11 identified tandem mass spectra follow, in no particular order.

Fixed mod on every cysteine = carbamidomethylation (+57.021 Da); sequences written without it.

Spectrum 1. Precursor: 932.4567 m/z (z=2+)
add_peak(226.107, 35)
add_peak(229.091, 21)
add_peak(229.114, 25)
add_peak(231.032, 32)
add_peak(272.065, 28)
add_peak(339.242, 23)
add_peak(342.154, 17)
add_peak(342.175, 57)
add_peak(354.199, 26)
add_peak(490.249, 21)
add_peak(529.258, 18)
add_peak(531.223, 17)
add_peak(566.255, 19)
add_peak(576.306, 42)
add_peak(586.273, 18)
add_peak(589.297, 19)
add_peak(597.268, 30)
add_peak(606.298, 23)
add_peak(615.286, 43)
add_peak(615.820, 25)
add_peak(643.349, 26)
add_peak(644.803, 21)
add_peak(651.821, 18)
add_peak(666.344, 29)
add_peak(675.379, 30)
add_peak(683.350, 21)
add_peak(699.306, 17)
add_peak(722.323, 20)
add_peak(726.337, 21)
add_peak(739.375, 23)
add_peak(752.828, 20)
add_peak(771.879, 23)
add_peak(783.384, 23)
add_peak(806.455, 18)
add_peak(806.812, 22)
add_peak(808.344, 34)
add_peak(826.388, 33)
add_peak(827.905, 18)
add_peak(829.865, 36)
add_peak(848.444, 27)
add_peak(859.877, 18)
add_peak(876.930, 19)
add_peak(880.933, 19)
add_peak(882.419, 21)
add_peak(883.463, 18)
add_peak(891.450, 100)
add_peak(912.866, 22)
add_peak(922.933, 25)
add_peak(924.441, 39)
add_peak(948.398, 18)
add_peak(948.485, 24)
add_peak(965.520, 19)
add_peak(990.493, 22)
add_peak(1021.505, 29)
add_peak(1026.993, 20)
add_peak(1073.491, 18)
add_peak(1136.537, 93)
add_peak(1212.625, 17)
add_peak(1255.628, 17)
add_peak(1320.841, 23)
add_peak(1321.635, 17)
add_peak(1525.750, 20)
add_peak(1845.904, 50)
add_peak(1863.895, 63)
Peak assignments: 576.306 -> y5; 675.379 -> y6; 891.450 -> y8; 1136.537 -> y10; 229.091 -> b2; 342.175 -> b3; 615.286 -> b5; 597.268 -> b5-H2O; 1863.895 -> parent
Peptide: NNIWSINMSEVSQVSR
Est. probability: 90%
Competing matches: none

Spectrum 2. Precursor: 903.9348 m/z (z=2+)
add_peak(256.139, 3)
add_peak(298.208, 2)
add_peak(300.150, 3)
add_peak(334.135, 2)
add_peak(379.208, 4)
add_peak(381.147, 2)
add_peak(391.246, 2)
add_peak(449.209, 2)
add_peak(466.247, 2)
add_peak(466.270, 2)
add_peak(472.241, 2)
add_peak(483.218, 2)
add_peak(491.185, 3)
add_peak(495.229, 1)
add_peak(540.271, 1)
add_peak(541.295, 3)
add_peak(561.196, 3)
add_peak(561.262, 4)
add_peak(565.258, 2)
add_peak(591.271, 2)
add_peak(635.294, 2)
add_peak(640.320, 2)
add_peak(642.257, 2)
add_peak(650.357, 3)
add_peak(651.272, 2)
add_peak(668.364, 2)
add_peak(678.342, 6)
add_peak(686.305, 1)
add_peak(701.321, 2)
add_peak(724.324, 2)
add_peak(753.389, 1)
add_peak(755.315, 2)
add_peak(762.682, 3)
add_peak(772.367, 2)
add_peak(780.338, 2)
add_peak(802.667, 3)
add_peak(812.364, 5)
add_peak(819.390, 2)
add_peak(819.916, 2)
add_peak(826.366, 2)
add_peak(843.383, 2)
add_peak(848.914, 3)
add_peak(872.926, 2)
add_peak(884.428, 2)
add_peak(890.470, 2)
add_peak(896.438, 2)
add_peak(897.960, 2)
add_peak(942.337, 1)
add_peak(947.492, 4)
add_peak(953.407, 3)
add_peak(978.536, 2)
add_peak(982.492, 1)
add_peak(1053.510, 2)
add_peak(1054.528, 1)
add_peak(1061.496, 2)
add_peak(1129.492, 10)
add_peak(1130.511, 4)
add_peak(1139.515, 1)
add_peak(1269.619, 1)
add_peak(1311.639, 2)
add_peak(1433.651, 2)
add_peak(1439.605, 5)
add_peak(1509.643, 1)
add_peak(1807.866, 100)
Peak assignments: 772.367 -> y6; 1129.492 -> y9; 565.258 -> y9++; 1509.643 -> y13; 755.315 -> y13++; 298.208 -> b3; 541.295 -> b6; 678.342 -> b7; 466.270 -> b5-H2O; 379.208 -> b8-H2O++; 650.357 -> a7
Peptide: AIIADGHPMESDTFFR
Est. probability: 90%
Competing matches: none

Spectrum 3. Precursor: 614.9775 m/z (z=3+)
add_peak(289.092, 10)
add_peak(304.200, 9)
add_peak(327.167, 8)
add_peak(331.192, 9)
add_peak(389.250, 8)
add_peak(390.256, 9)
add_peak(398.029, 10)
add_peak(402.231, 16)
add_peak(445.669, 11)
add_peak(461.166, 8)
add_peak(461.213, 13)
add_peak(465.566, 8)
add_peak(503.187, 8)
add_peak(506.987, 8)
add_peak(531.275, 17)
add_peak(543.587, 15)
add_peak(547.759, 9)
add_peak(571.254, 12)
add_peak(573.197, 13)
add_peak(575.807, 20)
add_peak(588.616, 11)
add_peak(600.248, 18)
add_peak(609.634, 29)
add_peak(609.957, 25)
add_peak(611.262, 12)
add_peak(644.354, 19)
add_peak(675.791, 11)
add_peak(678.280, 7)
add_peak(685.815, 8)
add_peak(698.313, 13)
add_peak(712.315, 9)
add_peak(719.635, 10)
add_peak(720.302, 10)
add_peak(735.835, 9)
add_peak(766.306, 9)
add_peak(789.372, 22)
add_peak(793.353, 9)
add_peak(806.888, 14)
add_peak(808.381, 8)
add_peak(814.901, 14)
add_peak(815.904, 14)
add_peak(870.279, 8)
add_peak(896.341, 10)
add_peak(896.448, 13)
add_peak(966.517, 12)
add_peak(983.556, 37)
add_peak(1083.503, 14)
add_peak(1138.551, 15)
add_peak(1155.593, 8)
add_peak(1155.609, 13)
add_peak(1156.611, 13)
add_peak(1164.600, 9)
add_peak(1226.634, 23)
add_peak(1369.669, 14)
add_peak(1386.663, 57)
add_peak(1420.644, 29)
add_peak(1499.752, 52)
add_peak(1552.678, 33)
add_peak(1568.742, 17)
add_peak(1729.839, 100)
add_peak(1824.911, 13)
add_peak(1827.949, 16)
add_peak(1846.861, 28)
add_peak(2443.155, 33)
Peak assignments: 331.192 -> y3; 402.231 -> y4; 531.275 -> y5; 644.354 -> y6; 983.556 -> y9; 1155.593 -> y11; 1226.634 -> y12; 1386.663 -> y13; 1499.752 -> y14; 814.901 -> y15++; 1729.839 -> y16; 966.517 -> y9-NH3; 1138.551 -> y11-NH3
Peptide: ITEICAGDPNKIEAPSK
Est. probability: 99%
Competing matches: none

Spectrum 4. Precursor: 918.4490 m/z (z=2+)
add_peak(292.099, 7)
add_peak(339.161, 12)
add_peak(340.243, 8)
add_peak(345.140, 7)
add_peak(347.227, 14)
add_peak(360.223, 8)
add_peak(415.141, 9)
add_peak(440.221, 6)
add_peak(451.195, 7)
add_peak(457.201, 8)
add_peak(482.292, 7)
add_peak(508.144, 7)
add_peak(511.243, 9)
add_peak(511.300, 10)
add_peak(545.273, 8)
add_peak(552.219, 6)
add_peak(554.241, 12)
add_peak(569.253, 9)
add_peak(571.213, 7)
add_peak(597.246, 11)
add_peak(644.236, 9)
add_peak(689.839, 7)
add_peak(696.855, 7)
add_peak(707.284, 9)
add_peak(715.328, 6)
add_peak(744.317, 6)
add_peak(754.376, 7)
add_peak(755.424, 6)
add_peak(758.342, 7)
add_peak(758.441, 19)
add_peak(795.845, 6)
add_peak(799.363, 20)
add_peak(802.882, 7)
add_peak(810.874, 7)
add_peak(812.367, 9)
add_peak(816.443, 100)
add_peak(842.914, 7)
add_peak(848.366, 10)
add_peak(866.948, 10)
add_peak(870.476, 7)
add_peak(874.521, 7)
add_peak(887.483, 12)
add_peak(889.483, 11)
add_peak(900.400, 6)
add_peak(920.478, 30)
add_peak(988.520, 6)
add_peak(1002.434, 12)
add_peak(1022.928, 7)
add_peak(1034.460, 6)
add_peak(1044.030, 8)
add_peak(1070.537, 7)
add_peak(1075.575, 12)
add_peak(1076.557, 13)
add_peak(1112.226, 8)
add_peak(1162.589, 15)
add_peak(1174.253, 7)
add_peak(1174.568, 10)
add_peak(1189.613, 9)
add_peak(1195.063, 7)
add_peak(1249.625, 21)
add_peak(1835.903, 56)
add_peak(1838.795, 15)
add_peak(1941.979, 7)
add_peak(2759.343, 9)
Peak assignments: 347.227 -> y3; 816.443 -> y8; 887.483 -> y9; 988.520 -> y10; 1075.575 -> y11; 1162.589 -> y12; 1249.625 -> y13; 689.839 -> y14++; 848.366 -> b8; 440.221 -> b4-H2O; 569.253 -> b5-H2O; 744.317 -> b7-NH3; 1002.434 -> b10-H2O; 345.140 -> int(SQE)
Peptide: ELSQESSSTAPGSEVTVK
Est. probability: 90%
Competing matches: none

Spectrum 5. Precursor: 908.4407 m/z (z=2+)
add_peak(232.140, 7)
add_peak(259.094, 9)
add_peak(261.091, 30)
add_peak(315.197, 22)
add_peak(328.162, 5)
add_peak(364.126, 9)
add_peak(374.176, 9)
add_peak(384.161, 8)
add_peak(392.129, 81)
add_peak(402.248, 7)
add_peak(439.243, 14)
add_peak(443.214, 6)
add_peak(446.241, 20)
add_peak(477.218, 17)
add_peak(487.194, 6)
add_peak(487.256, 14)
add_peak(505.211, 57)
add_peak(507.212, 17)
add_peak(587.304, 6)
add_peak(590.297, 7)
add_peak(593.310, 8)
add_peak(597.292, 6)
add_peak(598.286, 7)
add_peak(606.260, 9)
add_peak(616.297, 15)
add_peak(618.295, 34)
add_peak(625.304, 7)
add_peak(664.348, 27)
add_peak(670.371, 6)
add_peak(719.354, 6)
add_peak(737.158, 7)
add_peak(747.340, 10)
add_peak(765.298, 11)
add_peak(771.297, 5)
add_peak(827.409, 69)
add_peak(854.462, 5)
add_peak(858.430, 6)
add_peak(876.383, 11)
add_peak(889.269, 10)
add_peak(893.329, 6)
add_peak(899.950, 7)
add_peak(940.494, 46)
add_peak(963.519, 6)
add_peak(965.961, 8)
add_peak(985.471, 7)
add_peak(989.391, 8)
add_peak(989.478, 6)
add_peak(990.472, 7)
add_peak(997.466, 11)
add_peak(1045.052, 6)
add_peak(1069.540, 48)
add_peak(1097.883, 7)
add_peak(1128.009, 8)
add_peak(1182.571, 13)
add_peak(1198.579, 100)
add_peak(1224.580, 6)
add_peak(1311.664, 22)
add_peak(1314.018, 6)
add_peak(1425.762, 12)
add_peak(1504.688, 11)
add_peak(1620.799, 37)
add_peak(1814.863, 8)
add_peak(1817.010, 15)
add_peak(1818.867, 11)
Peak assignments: 315.197 -> y3; 446.241 -> y4; 593.310 -> y5; 664.348 -> y6; 827.409 -> y7; 940.494 -> y8; 1069.540 -> y9; 1198.579 -> y10; 1311.664 -> y11; 261.091 -> b2; 392.129 -> b3; 505.211 -> b4; 618.295 -> b5; 747.340 -> b6; 876.383 -> b7; 989.478 -> b8; 477.218 -> a4; 259.094 -> int(EE); 374.176 -> int(EML); 487.256 -> int(EMLI); 990.472 -> b8 isotope
Peptide: MEMLIEELYAFMPAK
Est. probability: 99%
Competing matches: none

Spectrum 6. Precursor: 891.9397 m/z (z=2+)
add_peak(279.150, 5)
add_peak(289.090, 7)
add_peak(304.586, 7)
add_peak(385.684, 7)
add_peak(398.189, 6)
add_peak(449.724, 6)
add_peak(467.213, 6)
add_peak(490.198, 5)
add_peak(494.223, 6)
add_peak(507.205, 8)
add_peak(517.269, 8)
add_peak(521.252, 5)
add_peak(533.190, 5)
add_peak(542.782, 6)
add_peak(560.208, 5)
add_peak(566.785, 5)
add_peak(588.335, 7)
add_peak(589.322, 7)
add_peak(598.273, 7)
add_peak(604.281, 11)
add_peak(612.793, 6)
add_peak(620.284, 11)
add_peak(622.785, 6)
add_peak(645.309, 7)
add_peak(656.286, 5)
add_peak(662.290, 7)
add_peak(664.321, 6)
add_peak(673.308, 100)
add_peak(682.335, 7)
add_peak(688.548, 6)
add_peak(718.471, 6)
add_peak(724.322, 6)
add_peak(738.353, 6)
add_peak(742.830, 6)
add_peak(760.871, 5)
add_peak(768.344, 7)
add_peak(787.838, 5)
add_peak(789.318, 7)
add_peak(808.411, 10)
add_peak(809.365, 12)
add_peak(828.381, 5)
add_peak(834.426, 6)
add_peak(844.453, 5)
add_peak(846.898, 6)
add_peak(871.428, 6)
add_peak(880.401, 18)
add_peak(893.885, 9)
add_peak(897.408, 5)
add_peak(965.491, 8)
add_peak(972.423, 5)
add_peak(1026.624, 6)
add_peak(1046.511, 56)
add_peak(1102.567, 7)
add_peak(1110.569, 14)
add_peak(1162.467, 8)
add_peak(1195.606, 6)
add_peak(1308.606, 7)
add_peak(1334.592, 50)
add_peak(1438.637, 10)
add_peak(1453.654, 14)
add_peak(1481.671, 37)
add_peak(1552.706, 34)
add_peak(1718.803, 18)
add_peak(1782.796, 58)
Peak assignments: 1110.569 -> y9; 673.308 -> b5; 467.213 -> b7++; 1046.511 -> b8; 1334.592 -> b10; 1481.671 -> b11; 1552.706 -> b12; 656.286 -> b5-NH3; 768.344 -> b12-NH3++; 507.205 -> int(CQFA); 809.365 -> int(PYICQF)
Peptide: CRDQLPYICQFAIV
Est. probability: 90%
Competing matches: none

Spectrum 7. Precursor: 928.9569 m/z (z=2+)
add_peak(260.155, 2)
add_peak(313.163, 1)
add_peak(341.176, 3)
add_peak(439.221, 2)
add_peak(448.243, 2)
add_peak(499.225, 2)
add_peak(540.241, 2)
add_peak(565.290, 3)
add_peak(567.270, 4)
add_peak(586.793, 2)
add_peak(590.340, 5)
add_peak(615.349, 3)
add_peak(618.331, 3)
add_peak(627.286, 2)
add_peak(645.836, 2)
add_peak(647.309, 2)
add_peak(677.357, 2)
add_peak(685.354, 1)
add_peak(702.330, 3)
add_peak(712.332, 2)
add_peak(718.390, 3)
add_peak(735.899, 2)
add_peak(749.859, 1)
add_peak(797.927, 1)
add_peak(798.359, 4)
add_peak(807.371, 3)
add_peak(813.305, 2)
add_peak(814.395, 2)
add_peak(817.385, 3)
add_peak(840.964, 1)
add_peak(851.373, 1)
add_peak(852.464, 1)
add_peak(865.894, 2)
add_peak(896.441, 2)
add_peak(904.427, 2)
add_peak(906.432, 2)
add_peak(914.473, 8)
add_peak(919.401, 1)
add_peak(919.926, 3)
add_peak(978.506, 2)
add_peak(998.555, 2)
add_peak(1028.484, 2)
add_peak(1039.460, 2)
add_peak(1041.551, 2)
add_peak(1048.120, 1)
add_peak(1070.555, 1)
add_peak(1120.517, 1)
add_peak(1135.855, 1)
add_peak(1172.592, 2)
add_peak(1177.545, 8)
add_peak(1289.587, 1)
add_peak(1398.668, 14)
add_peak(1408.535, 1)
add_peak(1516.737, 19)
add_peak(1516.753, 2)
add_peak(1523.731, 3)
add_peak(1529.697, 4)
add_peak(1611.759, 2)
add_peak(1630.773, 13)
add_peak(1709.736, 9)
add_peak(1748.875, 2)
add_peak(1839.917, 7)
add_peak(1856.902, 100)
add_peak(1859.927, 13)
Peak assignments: 978.506 -> y8; 1172.592 -> y10; 586.793 -> y10++; 1398.668 -> y12; 1529.697 -> y13; 1630.773 -> y14; 685.354 -> b6; 807.371 -> y14-NH3++
Peptide: ILTMPEGHQVDLQGYR
Est. probability: 90%
Competing matches: none

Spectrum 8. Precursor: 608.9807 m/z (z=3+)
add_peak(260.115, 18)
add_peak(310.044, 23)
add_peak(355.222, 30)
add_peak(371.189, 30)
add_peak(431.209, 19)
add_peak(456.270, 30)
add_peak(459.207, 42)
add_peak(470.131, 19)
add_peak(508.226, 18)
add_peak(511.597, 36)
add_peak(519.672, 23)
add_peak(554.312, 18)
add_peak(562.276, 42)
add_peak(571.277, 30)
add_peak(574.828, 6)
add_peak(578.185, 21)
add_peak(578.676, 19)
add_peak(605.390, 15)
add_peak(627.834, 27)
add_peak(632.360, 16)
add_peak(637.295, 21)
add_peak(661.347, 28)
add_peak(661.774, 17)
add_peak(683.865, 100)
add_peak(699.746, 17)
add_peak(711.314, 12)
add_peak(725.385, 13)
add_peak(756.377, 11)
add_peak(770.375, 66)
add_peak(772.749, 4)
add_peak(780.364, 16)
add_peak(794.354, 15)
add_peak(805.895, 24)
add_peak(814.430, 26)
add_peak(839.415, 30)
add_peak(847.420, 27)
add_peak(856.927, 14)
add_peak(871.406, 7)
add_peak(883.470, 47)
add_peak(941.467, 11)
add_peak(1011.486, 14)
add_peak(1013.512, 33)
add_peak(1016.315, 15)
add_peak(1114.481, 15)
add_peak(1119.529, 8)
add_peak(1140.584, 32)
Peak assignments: 554.312 -> y4; 770.375 -> y6; 883.470 -> y7; 1140.584 -> y9; 683.865 -> y11++; 805.895 -> y13++; 459.207 -> b4; 562.276 -> y9-NH3++; 847.420 -> y14-H2O++; 431.209 -> a4; 371.189 -> int(IQE)
Peptide: LTDEIIQEISEHEIR
Est. probability: 90%
Competing matches: none

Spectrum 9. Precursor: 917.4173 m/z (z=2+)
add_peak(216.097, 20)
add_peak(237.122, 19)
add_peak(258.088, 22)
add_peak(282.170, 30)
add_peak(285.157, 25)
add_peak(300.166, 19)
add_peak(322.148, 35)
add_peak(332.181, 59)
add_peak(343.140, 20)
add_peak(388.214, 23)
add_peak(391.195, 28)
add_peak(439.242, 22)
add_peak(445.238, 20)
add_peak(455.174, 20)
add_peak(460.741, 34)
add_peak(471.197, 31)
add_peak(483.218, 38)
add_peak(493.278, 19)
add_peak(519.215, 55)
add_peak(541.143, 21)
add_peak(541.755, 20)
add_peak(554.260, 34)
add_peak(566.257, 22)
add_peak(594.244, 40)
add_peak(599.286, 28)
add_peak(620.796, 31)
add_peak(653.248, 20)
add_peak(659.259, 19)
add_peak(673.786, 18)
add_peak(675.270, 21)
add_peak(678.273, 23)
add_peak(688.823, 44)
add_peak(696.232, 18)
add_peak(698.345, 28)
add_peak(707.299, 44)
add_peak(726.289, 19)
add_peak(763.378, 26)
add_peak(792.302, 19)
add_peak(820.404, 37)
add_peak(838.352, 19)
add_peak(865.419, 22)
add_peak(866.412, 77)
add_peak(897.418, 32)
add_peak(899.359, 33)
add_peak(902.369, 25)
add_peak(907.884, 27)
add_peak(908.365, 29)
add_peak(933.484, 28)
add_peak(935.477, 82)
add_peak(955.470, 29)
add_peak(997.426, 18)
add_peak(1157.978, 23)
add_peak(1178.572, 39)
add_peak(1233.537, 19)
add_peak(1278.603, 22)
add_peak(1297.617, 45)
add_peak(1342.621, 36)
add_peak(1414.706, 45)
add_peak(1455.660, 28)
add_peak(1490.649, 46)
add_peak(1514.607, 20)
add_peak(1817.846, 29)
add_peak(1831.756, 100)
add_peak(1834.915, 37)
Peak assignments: 820.404 -> y7; 933.484 -> y8; 620.796 -> y10++; 1297.617 -> y11; 1455.660 -> y13; 216.097 -> b2; 594.244 -> b6; 519.215 -> b5-H2O; 997.426 -> b9-NH3; 566.257 -> a6
Peptide: NTYGTGCFLLCNTGQK
Est. probability: 90%
Competing matches: none

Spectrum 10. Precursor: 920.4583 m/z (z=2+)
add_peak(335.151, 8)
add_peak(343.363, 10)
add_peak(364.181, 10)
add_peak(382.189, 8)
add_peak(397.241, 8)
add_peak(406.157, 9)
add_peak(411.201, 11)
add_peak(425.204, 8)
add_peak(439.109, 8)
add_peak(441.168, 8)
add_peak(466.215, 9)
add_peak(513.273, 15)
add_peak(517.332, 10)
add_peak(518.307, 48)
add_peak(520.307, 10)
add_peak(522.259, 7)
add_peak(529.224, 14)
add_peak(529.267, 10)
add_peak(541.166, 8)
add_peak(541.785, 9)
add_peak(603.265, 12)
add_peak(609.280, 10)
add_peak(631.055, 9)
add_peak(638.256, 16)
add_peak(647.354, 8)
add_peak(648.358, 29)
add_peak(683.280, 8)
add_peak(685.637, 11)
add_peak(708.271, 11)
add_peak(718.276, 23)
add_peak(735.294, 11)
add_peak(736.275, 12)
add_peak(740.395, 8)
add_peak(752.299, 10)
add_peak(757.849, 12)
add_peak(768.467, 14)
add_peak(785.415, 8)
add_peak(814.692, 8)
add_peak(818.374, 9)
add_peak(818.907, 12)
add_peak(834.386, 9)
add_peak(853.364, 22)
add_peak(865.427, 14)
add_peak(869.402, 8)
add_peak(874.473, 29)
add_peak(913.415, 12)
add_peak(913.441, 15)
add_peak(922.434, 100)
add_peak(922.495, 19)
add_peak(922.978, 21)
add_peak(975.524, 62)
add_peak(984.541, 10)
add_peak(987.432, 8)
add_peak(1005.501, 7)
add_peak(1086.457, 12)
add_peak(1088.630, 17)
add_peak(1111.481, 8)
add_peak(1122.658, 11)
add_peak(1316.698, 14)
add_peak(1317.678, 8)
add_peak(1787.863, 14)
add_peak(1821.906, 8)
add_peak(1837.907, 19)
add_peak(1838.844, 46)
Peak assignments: 518.307 -> y4; 647.354 -> y5; 874.473 -> y7; 975.524 -> y8; 1088.630 -> y9; 1316.698 -> y11; 364.181 -> b3; 638.256 -> b5; 752.299 -> b6
Peptide: SYLCNNLTNLEPFVR
Est. probability: 99%
Competing matches: none

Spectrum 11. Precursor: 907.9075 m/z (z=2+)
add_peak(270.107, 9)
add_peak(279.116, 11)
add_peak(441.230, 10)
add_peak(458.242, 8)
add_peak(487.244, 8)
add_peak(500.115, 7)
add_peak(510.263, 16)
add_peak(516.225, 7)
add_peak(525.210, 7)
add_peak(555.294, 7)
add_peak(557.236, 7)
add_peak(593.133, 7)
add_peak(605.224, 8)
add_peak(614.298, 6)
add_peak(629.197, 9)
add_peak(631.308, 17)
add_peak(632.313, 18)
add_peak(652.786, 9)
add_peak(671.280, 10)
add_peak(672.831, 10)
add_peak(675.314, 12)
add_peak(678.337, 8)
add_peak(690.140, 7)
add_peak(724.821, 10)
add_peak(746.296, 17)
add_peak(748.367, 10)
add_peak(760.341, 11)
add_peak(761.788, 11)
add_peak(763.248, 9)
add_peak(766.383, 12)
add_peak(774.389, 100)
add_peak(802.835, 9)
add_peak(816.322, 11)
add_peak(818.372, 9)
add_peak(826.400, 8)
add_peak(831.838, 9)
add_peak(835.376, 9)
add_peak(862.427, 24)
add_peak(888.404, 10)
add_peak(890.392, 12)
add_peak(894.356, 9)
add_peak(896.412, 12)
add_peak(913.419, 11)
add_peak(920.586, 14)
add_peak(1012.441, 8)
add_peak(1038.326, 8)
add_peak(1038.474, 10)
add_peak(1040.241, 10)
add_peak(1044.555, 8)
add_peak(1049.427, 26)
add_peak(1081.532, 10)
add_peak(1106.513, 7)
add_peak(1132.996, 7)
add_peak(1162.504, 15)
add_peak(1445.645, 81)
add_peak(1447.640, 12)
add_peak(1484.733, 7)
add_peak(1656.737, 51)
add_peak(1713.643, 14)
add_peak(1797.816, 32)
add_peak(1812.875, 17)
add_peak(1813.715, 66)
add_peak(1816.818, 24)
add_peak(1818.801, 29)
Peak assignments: 631.308 -> y5; 760.341 -> y6; 1049.427 -> y8; 525.210 -> y8++; 1162.504 -> y9; 1445.645 -> y11; 1656.737 -> y13; 766.383 -> b7; 748.367 -> b7-H2O
Peptide: GTPNPWLCEEPEETR
Est. probability: 90%
Competing matches: none

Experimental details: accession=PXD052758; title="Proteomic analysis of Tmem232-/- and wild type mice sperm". Sample from Mus musculus. Digestion protease: trypsin. Measured on timsTOF Pro. Where isotope peaks gave a fragment's charge, it was converted to its singly charged m/z.